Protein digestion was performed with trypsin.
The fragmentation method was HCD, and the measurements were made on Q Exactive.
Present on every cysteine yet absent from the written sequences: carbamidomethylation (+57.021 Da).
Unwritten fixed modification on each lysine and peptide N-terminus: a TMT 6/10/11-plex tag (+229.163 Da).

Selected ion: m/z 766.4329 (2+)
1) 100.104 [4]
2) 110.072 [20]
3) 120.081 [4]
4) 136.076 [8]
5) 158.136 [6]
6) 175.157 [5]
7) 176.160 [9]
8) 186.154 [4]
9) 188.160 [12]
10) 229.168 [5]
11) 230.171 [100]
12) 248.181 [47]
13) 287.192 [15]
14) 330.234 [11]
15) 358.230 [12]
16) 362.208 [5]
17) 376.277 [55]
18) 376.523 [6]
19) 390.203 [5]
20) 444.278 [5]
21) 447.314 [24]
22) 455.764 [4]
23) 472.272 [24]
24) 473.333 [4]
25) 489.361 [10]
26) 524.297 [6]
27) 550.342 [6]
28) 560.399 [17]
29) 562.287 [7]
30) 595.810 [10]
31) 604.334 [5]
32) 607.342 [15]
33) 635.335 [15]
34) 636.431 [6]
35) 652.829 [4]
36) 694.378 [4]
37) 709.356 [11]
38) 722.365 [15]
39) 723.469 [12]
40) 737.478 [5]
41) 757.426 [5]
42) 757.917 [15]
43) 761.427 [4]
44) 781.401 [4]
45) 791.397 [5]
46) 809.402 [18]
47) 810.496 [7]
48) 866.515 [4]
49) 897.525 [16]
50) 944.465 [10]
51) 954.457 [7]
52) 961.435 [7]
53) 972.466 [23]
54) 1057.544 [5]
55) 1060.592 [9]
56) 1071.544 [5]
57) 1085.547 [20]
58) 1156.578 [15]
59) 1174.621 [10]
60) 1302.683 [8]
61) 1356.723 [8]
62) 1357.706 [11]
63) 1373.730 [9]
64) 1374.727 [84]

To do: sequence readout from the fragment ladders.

Converting the precursor at m/z 766.4329 (2+) to neutral mass gives 1530.851 Da.

Series: y; read from: C-terminus; start: water plus a proton (19.018):
y1 376.277: +357.259 = K(+229.16)
y2 447.314: +71.037 = A
y3 560.399: +113.085 = L/I
y4 723.469: +163.070 = Y
y5 810.496: +87.027 = S
y6 897.525: +87.029 = S
y7 1060.592: +163.067 = Y
y8 1174.621: +114.029 = N
MH+ - last y ion: 357.24 = a mass that would fit Q, or A + G, after taking off the terminal +229.16

The b series goes from the N-terminus, and its starting value is a proton (1.007):
b1 287.192: +286.185 = G with the terminal +229.16
b2 358.230: +71.038 = A
b3 472.272: +114.042 = N
b4 635.335: +163.063 = Y
b5 722.365: +87.030 = S
b6 809.402: +87.037 = S
b7 972.466: +163.064 = Y
b8 1085.547: +113.081 = L/I
b9 1156.578: +71.031 = A
From the last b ion to the whole peptide (MH+ - H2O): 357.27 = K(+229.16)

Result: GANYSSYLAK, 1530.845 Da (calculated). The ladders do not distinguish L from I.

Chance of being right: 99%
Identified fragments:
| m/z | ion |
|---|---|
| 230.17 | whole tag |
| 376.28 | y1 |
| 447.31 | y2 |
| 472.27 | b3 |
| 972.47 | b7 |
| 1085.55 | b8 |
| 809.40 | b6 |
| 560.40 | y3 |
| 897.53 | y6 |
| 635.34 | b4 |
| 757.92 | p-NH3^2+ |
| 722.37 | b5 |
| 607.34 | a4 |
| 287.19 | b1 |
| 1156.58 | b9 |
| 723.47 | y4 |
| 358.23 | b2 |
| 330.23 | a2 |
| 944.47 | a7 |
| 1174.62 | y8 |
| 1060.59 | y7 |
| 136.08 | Imm-Y |
| 810.50 | y5 |
| 954.46 | b7-H2O |
| 444.28 | a3 |
| 757.43 | p-H2O^2+ |
| 791.40 | b6-H2O |
| 781.40 | a6 |
| 694.38 | a5 |